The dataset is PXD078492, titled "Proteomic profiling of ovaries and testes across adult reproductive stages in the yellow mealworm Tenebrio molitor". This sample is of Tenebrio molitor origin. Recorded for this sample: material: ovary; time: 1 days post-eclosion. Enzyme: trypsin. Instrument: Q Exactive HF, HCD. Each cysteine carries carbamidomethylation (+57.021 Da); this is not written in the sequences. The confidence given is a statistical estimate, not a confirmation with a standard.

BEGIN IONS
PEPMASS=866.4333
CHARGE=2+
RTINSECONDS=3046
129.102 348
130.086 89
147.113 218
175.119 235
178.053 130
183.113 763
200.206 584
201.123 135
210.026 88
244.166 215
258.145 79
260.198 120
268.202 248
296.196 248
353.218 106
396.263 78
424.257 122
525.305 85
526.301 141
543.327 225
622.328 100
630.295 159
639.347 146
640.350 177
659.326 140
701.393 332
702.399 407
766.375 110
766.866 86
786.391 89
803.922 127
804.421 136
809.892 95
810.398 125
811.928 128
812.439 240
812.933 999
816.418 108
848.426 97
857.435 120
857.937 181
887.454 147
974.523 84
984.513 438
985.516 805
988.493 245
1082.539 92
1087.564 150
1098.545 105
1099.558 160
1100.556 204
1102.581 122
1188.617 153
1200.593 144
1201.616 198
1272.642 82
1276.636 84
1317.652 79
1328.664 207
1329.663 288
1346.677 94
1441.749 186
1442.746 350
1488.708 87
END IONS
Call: LSVDETVTTRPECPK
Confidence: almost certain
Alternatives: none in contention
PTMs: only the fixed ones | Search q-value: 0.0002 | From protein: Beta-catenin-like protein 1 (GEV33_011969, A0A8J6HAG7) | Position in protein: 1029-1043 | Order taken from the database: V3-D4, P11-E12
Peak assignments: 147.113 = y_1 | 244.166 = y_2 | 630.295 = y_5 | 786.391 = y_6 | 887.454 = y_7 | 988.493 = y_8 | 1087.564 = y_9 | 1188.617 = y_10 | 1317.652 = y_11 | 659.326 = y_11²⁺ | 766.375 = y_13²⁺ | 809.892 = y_14²⁺ | 201.123 = b_2 | 1102.581 = b_10 | 1328.664 = b_12 | 1488.708 = b_13 | 129.102 = y_1-H2O | 130.086 = y_1-NH3 | 183.113 = b_2-H2O | 857.435 = p-H2O²⁺ | 810.398 = y_14²⁺ M+1 | 857.937 = p-H2O²⁺ M+1 | 1329.663 = b_12 M+1